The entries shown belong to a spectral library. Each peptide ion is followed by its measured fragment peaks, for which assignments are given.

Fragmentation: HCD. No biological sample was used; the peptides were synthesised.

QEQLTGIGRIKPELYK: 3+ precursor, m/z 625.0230
120.0808 / 2,
129.1024 / 6 (y1-H2O),
130.0864 / 2 (y1-NH3),
136.0758 / 3 (immonium Y),
147.1130 / 4 (y1),
213.0873 / 1,
230.1133 / 2 (a2),
240.0978 / 2 (b2-H2O),
241.0819 / 3 (b2-NH3),
258.1084 / 3 (b2),
310.1764 / 2 (y2),
369.1404 / 10 (b3-NH3),
386.1671 / 1 (b3),
423.2619 / 1 (y3),
482.2239 / 1 (b4-NH3),
533.3209 / 2,
533.6501 / 3,
552.3326 / 3 (y9 2+),
561.3236 / 1,
576.3289 / 2,
578.3167 / 1,
583.2686 / 2 (b5-NH3),
613.0181 / 2,
613.3474 / 6,
613.6778 / 9,
616.3111 / 1,
616.8235 / 1,
619.0200 / 67 (precursor-H2O 3+),
619.3521 / 100 (precursor-NH3 3+),
622.2811 / 1,
637.3853 / 11 (y11 2+),
649.3574 / 3 (y5),
658.3220 / 2,
687.9091 / 18 (y12 2+),
691.3984 / 1,
715.8369 / 1,
742.4100 / 1,
744.4512 / 10 (y13 2+),
799.9707 / 2 (y14-NH3 2+),
808.4810 / 10 (y14 2+),
854.9740 / 1 (b15-H2O 2+),
857.4849 / 1,
863.4920 / 1,
873.0024 / 3 (y15 2+)
Probability: 0.99

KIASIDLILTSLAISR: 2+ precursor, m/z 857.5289
120.0807 / 13,
129.1023 / 91,
147.1128 / 18,
147.4117 / 9,
147.4230 / 12,
147.4287 / 8,
147.4414 / 9,
155.1176 / 12,
175.1185 / 16 (y1),
178.2176 / 9,
197.1648 / 10,
204.1338 / 9,
242.1497 / 8,
242.1864 / 25 (b2),
243.1166 / 24,
262.1508 / 14 (y2),
313.2240 / 21 (b3),
383.2275 / 25 (b4-NH3),
400.2559 / 12 (b4),
446.2720 / 13 (y4),
477.2705 / 12,
485.3441 / 14 (a5),
495.3294 / 10 (b5-H2O),
500.2520 / 21,
513.3411 / 36 (b5),
585.3409 / 8,
602.3669 / 11,
613.3356 / 13,
628.3678 / 33 (b6),
630.3613 / 38,
646.3878 / 24 (y6),
661.8007 / 7,
713.4551 / 8 (a7),
719.3586 / 8,
722.3548 / 9,
723.4346 / 10 (b7-H2O),
741.4471 / 25 (b7),
745.3149 / 7,
747.4382 / 48 (y7),
825.4613 / 41,
829.4618 / 14,
839.4161 / 9,
840.4489 / 9,
848.4385 / 31,
848.5374 / 26,
849.0218 / 28 (precursor-NH3 2+),
854.5323 / 38 (b8),
855.8633 / 7,
860.5196 / 100 (y8),
864.5172 / 11,
967.6179 / 22 (b9),
973.6054 / 64 (y9),
1068.6653 / 8 (b10),
1086.6852 / 39 (y10),
1091.6467 / 7,
1106.5793 / 18,
1178.6794 / 14,
1201.7151 / 87 (y11),
1314.7970 / 21 (y12),
1401.8304 / 48 (y13),
1453.9019 / 7,
1472.8677 / 71 (y14),
1532.4200 / 9,
1585.9554 / 17 (y15)
Probability: 0.99